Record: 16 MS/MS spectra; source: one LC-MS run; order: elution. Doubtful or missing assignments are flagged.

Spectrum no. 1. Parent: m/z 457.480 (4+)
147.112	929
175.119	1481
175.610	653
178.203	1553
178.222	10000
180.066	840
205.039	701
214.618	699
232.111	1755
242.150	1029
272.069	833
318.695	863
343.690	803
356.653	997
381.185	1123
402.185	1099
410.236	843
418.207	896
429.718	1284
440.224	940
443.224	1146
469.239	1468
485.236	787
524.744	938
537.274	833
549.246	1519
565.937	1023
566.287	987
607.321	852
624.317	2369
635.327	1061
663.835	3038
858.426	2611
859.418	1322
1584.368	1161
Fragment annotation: y1 +R 175.12; y4 +FQS 537.27; y5 +S 624.32; y6++ +H 381.19; y7 +P 858.43; y7++ 429.72; y10++ +PK[+114.0429]E 663.84; b2 +IQ 242.15; b3 +C[+57.0215] 402.19; b7++ 485.24; internal PK[+114.0429]E 469.24
Best candidate: IQC[+57.0215]VPK[+114.0429]EPHSFQSR, confident
Modifications: carbamidomethylation on C3 and a diglycine remnant of ubiquitin on K6
Order not fixed by the main ion series: I1-Q2, P5-E7, F11-S13

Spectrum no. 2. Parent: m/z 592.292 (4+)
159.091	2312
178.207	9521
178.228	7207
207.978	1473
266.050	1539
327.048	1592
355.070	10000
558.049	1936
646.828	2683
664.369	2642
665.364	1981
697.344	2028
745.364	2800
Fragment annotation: y5 664.37; y11++ 646.83; y12++ +T 697.34; b6 745.36; immonium W 159.09
Best candidate: KLGEMWNNTAADDKQPYEKK, tentative

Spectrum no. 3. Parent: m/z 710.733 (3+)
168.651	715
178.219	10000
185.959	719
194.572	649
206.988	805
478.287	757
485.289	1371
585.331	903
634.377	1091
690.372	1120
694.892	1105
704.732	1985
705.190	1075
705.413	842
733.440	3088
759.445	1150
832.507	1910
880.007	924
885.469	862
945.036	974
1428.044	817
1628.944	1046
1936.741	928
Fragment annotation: y5 634.38; y6 +V 733.44; y7 +V 832.51; y8++ +H 485.29; y12++ 694.89; y14++ +K[+114.0429]K 880.01; b11-H2O++ 690.37; p-H2O+++ 704.73
Best candidate: ELEK[+114.0429]KFSGKHVVFIAQR, tentative or ELEKK[+114.0429]FSGKHVVFIAQR, tentative or ELEKKFSGK[+114.0429]HVVFIAQR, doubtful
The peaks do not settle the modification site.

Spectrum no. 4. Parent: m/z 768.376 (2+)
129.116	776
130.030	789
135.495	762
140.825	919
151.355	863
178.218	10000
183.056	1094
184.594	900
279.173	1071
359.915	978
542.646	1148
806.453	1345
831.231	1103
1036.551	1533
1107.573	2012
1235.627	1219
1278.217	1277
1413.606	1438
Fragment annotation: y5 806.45; y7 +TE 1036.55; y8 +A 1107.57; y10 +GA 1235.63
Best candidate: DNAGAATEEFIK[+114.0429]R, fairly confident
Modifications: a diglycine remnant of ubiquitin on K12
Order not fixed by the main ion series: D1-A3, G4-A5, T7-E8, E9-R13

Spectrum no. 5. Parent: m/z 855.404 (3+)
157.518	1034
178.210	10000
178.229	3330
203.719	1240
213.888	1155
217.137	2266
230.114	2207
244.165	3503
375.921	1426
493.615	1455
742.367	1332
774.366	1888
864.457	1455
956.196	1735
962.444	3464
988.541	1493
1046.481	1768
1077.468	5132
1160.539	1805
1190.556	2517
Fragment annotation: y2 +PK 244.17; y7 774.37; y9 +TS 962.44; y10 +D 1077.47; y11 +L 1190.56; y20++ 1160.54; a2 217.14; internal TQ 230.11
Best candidate: LMTQMAQAK[+114.0429]EQLDTSNESAEPK, fairly confident
Modifications: a diglycine remnant of ubiquitin on K9
Order not fixed by the main ion series: L1-M2, T3-Q11, T14-S15, N16-E20, P21-K22

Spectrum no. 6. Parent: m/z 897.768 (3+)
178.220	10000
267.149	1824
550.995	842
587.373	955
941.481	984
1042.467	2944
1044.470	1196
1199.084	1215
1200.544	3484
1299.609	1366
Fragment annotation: y8 1042.47; y10 +GT 1200.54; y11 +V 1299.61; y21++ 1199.08; a2 267.15
Best candidate: FFSSK[+114.0429]TTAAHSLVGTPYYMSPER, tentative

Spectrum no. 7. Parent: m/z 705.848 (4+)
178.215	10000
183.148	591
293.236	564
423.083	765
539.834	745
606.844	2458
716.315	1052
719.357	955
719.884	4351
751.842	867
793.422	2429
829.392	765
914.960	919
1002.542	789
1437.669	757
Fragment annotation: y7 1002.54; y9++ +PI 606.84; y11++ +PE 719.88; y12++ +F 793.42; y14++ +NE 914.96; b6 716.32; b7 +L 829.39
Best candidate: QETEVELYNEFPEPIKLDK[+114.0429]NDR, tentative or QETEVELYNEFPEPIK[+114.0429]LDKNDR, tentative
The peaks do not settle the modification site.

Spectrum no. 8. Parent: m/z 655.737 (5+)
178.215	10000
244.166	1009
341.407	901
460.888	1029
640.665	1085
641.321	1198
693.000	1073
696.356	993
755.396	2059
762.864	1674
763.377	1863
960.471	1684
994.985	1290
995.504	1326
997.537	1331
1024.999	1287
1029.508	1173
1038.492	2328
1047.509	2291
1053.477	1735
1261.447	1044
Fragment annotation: y2 +PK 244.17; y7 755.40; y8 +K[+114.0429] 997.54; b17++ 960.47; b17+++ 640.67; b19++ +SS 1047.51; b18-H2O++ 994.99; b19-H2O++ 1038.49
Best candidate: PEEMDKPLISLHLVDSDSSLAK[+114.0429]VPDEAPK, tentative

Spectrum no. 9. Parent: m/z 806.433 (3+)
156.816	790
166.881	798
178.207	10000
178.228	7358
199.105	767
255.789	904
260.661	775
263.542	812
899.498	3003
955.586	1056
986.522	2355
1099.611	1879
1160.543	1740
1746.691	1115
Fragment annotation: y8 899.50; y9 +S 986.52; y10 +L 1099.61
Best candidate: MAKEELLFGGK[+114.0429]LSPELLNTGR, tentative or MAK[+114.0429]EELLFGGKLSPELLNTGR, doubtful
The peaks do not settle the modification site.

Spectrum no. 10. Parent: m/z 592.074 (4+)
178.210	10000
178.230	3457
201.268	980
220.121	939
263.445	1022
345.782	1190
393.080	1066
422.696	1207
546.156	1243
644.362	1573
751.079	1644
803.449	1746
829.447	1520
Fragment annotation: y7 803.45; y11++ 644.36; y14++ +EQL 829.45
Best candidate: SK[+114.0429]HLQEQLNELKTEIEALK, tentative or SKHLQEQLNELK[+114.0429]TEIEALK, doubtful
The peaks do not settle the modification site.

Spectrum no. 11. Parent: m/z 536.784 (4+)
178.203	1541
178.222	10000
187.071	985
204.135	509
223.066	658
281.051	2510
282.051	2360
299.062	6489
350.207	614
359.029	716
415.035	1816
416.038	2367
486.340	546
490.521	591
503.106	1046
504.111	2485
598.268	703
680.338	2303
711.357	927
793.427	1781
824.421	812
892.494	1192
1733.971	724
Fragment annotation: y2 +GK 204.14; y7 680.34; y8 +L 793.43; y9 +V 892.49; b2 +AD 187.07
Best candidate: ADPSHFELLK[+114.0429]VLGQGSFGK, fairly confident
Modifications: a diglycine remnant of ubiquitin on K10
Order not fixed by the main ion series: A1-D2, P3-K10, G13-F17, G18-K19

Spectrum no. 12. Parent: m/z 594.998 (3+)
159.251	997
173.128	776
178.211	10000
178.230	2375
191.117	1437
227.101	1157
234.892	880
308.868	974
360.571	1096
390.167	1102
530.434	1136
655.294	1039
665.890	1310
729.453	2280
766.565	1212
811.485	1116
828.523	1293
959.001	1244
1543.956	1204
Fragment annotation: y5 729.45; y6 +V 828.52; y10++ 665.89; a2 191.12
Best candidate: FASFPEYLVVQIK[+114.0429]K, tentative or FASFPEYLVVQIKK[+114.0429], doubtful
The peaks do not settle the modification site.

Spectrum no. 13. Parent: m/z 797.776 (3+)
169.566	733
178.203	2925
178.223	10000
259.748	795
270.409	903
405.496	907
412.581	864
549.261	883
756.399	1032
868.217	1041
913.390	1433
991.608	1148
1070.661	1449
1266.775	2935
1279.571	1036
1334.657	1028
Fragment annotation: y8 1070.66; y10 +PV 1266.78; b8 913.39
Best candidate: QENDIPTDLVPVNLLLEVK[+114.0429]K, tentative or QENDIPTDLVPVNLLLEVKK[+114.0429], doubtful
The peaks do not settle the modification site.

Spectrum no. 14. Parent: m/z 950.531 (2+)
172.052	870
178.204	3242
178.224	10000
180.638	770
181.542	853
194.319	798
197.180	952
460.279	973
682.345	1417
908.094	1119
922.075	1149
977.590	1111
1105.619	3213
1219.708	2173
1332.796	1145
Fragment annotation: y4 460.28; y9 1105.62; b5 682.35
Best candidate: [-17.0265]-QSK[+114.0429]QLLQLYLQALEK, tentative

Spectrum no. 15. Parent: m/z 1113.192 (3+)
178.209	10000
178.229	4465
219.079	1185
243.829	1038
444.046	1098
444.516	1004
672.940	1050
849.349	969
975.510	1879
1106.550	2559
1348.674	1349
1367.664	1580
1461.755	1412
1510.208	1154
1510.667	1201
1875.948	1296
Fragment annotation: y8 975.51; y9 +M 1106.55; y10 +K[+114.0429] 1348.67; y11 +L 1461.76; y15 1875.95; b2 +M[+15.9949]A 219.08; b7 849.35
Best candidate: M[+15.9949]ATVWDEAEQDGIGEEVLK[+114.0429]MSTEEIIQR, fairly confident
Modifications: oxidation on M1 and a diglycine remnant of ubiquitin on K19
Order not fixed by the main ion series: M1-A2, T3-E7, A8-I13, G14-V17, S21-R28

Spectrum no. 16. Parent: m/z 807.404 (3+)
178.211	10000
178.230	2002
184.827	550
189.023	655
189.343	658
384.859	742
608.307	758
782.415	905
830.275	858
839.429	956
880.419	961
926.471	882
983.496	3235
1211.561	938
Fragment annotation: y7 782.42; y8 +G 839.43; y9 +S 926.47; y10 +G 983.50; b9 1211.56
Best candidate: FGMDFK[+114.0429]EIELIGSGGFGQVFK, fairly confident
Modifications: a diglycine remnant of ubiquitin on K6
Order not fixed by the main ion series: F1-E9, G15-K21

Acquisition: Sample: Homo sapiens. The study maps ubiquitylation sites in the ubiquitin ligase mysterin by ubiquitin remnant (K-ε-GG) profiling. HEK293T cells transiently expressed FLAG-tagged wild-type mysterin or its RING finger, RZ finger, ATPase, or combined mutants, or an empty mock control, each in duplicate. The sample: strain: HEK293T; material: cells; genotype: mysterin ATPase mutant (K2426A/K2775A) overexpression; extract: K-ε-GG ubiquitin remnant peptide enrichment. Protease: trypsin. Spectra from Orbitrap Fusion Lumos, fragmentation method HCD.